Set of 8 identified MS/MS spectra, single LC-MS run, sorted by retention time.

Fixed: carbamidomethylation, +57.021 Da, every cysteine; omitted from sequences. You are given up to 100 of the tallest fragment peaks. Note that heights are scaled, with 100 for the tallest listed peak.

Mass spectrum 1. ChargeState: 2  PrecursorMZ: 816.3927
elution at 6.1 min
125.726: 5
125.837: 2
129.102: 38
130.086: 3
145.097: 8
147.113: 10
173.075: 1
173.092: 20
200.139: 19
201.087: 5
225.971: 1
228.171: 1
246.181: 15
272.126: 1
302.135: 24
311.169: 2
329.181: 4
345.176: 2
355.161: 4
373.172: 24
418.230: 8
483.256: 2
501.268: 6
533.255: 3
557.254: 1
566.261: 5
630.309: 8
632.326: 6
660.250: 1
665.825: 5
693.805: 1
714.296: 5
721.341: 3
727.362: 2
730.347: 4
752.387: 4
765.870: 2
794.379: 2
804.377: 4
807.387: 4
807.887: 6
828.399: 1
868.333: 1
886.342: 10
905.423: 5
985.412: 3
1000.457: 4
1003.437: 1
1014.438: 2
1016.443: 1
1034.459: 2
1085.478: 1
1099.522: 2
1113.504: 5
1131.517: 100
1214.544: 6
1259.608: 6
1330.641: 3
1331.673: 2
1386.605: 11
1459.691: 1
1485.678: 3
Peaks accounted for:
ion	m/z
y1	147.113
y2	246.181
y4	418.230
y5	533.255
y6	632.326
y8	804.377
y9	905.423
y10	1034.459
y11	1131.517
y11^2	566.261
y12	1259.608
y12^2	630.309
y13	1330.641
y13^2	665.825
y14	1459.691
y14^2	730.347
y15^2	765.870
b2	173.092
b3	302.135
b4	373.172
b5	501.268
b7	727.362
b8	828.399
b10	1000.457
b11	1099.522
b12	1214.544
b14	1386.605
b14^2	693.805
b15	1485.678
y1-H2O	129.102
y1-NH3	130.086
y2-H2O	228.171
y10-H2O	1016.443
y11-H2O	1113.504
y11-H2O^2	557.254
y14-H2O^2	721.341
b4-H2O	355.161
b5-H2O	483.256
a2	145.097
a4	345.176
precursor-H2O^2	807.387
precursor-NH3^2	807.887
internal AK	200.139
internal AE	201.087
internal AEA	272.126
internal EAK-H2O	311.169
internal EAK	329.181
Match: TAEAKPETGDVDGDVK, firm, 99%
Modified residues: none | Formula: C67H110N18O29 | Calculated monoisotopic mass: 1630.7686 Da | Error: +1.4 ppm | Measured neutral mass: 1630.771 Da

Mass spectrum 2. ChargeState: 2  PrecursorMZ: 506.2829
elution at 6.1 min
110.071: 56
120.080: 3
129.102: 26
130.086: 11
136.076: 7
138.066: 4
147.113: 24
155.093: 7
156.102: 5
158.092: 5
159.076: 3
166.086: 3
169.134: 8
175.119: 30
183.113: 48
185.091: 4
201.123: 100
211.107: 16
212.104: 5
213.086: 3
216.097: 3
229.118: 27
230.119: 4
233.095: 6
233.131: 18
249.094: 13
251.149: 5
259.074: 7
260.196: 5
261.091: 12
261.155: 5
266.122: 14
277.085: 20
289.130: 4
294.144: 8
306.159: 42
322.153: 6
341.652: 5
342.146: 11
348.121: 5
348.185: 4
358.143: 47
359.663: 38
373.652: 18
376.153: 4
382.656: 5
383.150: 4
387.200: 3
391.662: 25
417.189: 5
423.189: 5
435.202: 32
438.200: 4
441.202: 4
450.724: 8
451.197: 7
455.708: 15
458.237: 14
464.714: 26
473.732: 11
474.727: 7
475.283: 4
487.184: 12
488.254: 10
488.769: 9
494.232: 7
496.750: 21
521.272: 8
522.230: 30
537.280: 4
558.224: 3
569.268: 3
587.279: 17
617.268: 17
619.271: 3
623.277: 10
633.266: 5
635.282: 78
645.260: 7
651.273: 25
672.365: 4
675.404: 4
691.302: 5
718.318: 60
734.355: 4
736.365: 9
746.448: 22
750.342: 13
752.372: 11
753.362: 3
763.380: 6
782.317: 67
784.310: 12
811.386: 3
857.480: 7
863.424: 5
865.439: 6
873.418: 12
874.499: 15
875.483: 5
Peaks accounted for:
ion	m/z
y1	147.113
y2	260.196
y4	475.283
y6	675.404
y7	746.448
y8	874.499
b2	266.122
b5	537.280
b7	752.372
b8	865.439
y1-H2O	129.102
y1-NH3	130.086
y8-NH3	857.480
b2-NH3	249.094
b7-H2O	734.355
immonium H	110.071
Match: HQASISQLK, good, 90%
Modified residues: none | Formula: C43H74N14O14 | Calculated monoisotopic mass: 1010.5509 Da | Error: +0.3 ppm | Measured neutral mass: 1010.551 Da

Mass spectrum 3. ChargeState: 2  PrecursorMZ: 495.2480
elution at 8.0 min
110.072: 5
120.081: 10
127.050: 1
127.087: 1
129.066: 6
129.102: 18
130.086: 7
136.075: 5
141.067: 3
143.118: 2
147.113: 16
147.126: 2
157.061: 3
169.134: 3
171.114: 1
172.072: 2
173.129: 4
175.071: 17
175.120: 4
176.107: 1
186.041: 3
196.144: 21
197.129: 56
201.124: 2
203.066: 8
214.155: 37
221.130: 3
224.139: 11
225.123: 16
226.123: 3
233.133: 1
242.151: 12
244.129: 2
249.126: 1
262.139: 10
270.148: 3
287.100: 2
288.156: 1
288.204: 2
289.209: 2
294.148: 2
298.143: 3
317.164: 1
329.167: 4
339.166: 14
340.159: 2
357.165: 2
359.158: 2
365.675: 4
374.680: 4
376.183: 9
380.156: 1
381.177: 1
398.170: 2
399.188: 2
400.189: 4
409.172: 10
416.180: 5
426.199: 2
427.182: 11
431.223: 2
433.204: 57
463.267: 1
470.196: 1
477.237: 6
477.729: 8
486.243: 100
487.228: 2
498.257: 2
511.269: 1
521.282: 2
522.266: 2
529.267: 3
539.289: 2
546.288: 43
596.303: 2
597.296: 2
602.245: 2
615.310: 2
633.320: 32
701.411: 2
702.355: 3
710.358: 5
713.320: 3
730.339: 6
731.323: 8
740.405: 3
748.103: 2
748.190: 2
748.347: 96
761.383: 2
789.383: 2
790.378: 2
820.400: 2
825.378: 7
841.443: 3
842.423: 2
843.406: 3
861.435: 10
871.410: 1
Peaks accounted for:
ion	m/z
y1	147.113
y2	262.139
y3	376.183
y4	433.204
y5	546.288
y6	633.320
y6^2	317.164
y7	748.347
y7^2	374.680
y8	861.435
y8^2	431.223
b2	242.151
y1-H2O	129.102
y1-NH3	130.086
y2-H2O	244.129
y3-NH3	359.158
y4-NH3	416.180
y5-NH3	529.267
y6-H2O	615.310
y7-H2O	730.339
y7-NH3	731.323
y7-H2O^2	365.675
b2-H2O	224.139
b2-NH3	225.123
b3-H2O	339.166
b4-H2O	426.199
b4-NH3	427.182
b6-H2O	596.303
b8-H2O	825.378
a2	214.155
precursor-H2O^2	486.243
internal LG-CO	143.118
internal LG	171.114
internal GN	172.072
internal SL-CO	173.129
internal DS-CO	175.071
internal SL	201.124
internal DS	203.066
internal GND	287.100
Match: QLDSLGNDK, firm, 99%
Modified residues: none | Formula: C40H68N12O17 | Calculated monoisotopic mass: 988.4825 Da | Error: -1.1 ppm | Measured neutral mass: 988.481 Da

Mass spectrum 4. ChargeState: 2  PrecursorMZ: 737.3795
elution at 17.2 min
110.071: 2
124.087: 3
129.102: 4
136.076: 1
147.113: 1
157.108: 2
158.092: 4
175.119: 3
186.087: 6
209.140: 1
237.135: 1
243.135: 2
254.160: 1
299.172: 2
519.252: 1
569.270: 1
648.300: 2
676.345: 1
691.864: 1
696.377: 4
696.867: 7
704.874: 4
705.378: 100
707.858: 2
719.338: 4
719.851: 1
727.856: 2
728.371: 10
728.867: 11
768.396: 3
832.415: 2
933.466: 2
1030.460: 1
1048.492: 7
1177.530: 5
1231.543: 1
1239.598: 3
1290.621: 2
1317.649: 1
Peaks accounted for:
ion	m/z
y1	175.119
y13	1317.649
b2	254.160
b5	569.270
b10	1030.460
y1-H2O	157.108
y1-NH3	158.092
b2-NH3	237.135
precursor-CH4SO^2	705.378
precursor-H2O^2	728.371
precursor-NH3^2	728.867
Match: RPGEEGAVM[Oxidation]SLVGR, good, 90%
Modified residues: oxidation on M9 | Formula: C60H104N20O21S | Calculated monoisotopic mass: 1472.7406 Da | Error: +2.6 ppm | Measured neutral mass: 1472.744 Da

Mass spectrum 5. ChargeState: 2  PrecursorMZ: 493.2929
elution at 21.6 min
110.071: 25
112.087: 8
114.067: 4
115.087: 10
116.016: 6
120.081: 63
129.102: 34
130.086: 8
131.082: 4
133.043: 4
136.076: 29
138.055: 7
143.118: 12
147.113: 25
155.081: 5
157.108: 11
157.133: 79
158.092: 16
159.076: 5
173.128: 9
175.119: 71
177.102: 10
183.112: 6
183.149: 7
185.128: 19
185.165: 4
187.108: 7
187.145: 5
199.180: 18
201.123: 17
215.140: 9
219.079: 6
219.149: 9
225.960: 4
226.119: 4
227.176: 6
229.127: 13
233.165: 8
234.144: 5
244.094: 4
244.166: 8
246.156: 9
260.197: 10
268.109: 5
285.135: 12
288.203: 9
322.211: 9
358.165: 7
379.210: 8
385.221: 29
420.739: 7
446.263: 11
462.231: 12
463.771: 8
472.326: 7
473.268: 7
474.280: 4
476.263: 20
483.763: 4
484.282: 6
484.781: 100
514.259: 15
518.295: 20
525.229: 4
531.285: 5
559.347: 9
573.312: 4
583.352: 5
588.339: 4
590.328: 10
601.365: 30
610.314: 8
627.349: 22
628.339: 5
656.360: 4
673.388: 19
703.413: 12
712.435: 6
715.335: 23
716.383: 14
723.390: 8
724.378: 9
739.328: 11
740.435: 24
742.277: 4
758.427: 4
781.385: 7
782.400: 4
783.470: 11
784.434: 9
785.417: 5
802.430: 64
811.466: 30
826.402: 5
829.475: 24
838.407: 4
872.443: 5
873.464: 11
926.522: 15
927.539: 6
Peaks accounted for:
ion	m/z
y1	175.119
y2	246.156
y4	472.326
y5	601.365
y6	716.383
y7	829.475
b3	385.221
b4	514.259
b5	627.349
b6	740.435
b7	811.466
y1-H2O	157.108
y1-NH3	158.092
y2-NH3	229.127
y5-H2O	583.352
b5-NH3	610.314
b6-NH3	723.390
a6	712.435
a7	783.470
precursor-H2O^2	484.282
precursor-NH3^2	484.781
immonium R-NH3	112.087
Match: RLDELLAR, firm, 99%
Modified residues: none | Formula: C42H76N14O13 | Calculated monoisotopic mass: 984.5716 Da | Error: -0.4 ppm | Measured neutral mass: 984.571 Da

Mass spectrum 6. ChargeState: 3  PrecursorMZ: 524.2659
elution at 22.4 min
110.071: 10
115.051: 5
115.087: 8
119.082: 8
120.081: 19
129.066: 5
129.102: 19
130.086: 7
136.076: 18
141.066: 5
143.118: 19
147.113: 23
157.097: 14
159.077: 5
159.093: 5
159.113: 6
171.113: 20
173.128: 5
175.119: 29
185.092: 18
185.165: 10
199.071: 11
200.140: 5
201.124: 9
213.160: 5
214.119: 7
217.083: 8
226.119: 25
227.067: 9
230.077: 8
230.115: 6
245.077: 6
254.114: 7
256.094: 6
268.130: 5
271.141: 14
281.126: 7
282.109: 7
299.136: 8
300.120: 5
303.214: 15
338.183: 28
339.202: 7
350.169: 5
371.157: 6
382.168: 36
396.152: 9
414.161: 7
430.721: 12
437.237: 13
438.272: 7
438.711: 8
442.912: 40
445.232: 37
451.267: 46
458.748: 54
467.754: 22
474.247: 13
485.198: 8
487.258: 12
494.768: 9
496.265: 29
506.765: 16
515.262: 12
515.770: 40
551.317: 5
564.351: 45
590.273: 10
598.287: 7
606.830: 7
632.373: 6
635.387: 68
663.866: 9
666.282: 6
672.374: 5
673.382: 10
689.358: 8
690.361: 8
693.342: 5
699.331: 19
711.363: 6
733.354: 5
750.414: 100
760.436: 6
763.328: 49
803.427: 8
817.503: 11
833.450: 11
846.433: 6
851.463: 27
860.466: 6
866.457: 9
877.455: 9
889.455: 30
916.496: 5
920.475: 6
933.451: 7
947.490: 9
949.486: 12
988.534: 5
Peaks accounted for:
ion	m/z
y1	175.119
y2	303.214
y5	632.373
y7	889.455
y7^2	445.232
y8	988.534
y8^2	494.768
y11^2	663.866
y11^3	442.912
b2	245.077
y10-NH3^2	606.830
b2-H2O	227.067
a2	217.083
Match: EDPQIVPCTIDKR, good, 90%
Modified residues: only the fixed ones | Formula: C66H111N19O23S | Calculated monoisotopic mass: 1569.7821 Da | Error: -4.0 ppm | Measured neutral mass: 1569.776 Da

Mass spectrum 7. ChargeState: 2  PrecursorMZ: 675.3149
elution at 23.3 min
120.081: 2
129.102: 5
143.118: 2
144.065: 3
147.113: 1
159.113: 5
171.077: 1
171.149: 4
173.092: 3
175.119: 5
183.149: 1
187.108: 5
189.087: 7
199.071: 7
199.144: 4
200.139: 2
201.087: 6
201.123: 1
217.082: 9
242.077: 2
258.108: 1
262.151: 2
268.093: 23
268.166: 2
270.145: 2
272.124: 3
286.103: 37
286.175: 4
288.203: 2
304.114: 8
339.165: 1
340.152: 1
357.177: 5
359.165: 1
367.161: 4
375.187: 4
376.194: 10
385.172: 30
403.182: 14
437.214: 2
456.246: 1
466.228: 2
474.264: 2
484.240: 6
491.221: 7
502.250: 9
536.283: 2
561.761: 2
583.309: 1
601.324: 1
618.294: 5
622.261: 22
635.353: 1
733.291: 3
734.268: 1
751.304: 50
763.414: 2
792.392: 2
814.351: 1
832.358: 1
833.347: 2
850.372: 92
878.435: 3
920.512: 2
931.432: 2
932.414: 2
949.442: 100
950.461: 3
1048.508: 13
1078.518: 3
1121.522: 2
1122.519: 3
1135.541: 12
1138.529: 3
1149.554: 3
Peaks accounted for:
ion	m/z
y1	175.119
y3	437.214
y4	536.283
y5	635.353
y6	763.414
y7	878.435
y9	1078.518
y10	1149.554
b2	201.087
b3	272.124
b8	814.351
a2	173.092
immonium F	120.081
Match: AEAEADQVVFDR, good, 90%
Modified residues: none | Formula: C57H88N16O22 | Calculated monoisotopic mass: 1348.6259 Da | Error: -7.9 ppm | Measured neutral mass: 1348.615 Da
Probably mixed in: DTSVVVEMDNSR (2+), giving b2 217.082, y2 262.151, b3 304.114, y3 376.194, b4 403.182, y4 491.221, b5 502.250, b6 601.324, y5 622.261, y6 751.304, y7 850.372, y8 949.442, y9 1048.508, y10 1135.541

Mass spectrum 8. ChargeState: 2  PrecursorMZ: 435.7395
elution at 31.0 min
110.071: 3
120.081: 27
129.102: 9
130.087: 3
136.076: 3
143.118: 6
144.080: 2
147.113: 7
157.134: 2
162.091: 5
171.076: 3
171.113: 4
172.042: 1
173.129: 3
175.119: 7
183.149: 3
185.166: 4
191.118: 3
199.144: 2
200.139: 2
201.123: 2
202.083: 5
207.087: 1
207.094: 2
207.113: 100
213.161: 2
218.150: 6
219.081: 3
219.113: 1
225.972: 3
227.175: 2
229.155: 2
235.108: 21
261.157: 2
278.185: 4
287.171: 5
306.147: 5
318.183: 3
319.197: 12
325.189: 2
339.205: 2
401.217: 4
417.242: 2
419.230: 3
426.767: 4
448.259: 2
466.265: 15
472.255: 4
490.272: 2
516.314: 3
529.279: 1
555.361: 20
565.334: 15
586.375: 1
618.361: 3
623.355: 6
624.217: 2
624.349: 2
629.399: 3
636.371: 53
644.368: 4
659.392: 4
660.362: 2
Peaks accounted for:
ion	m/z
y1	147.113
y2	218.150
y3	319.197
y4	466.265
y5	565.334
y6	636.371
b2	235.108
b3	306.147
y1-H2O	129.102
y1-NH3	130.087
y2-H2O	200.139
y2-NH3	201.123
y4-H2O	448.259
y6-H2O	618.361
a2	207.113
internal AV-CO	143.118
internal AV	171.113
internal FA-CO	191.118
internal FA	219.113
internal FAV	318.183
internal AVFT	419.230
immonium F	120.081
Match: SFAVFTAK, firm, 99%
Modified residues: none | Formula: C42H63N9O11 | Calculated monoisotopic mass: 869.4647 Da | Error: -0.3 ppm | Measured neutral mass: 869.464 Da

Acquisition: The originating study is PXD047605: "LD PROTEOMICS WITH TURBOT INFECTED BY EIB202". Organism: Scophthalmus maximus. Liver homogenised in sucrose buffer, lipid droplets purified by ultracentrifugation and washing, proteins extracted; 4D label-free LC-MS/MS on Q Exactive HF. Recorded for this sample: material: liver lipid droplets; time: 48 hours post-injection; treatment: PBS injection (control). Proteins were cut into peptides with trypsin. Spectra were acquired by HCD fragmentation; the instrument was Q Exactive HF.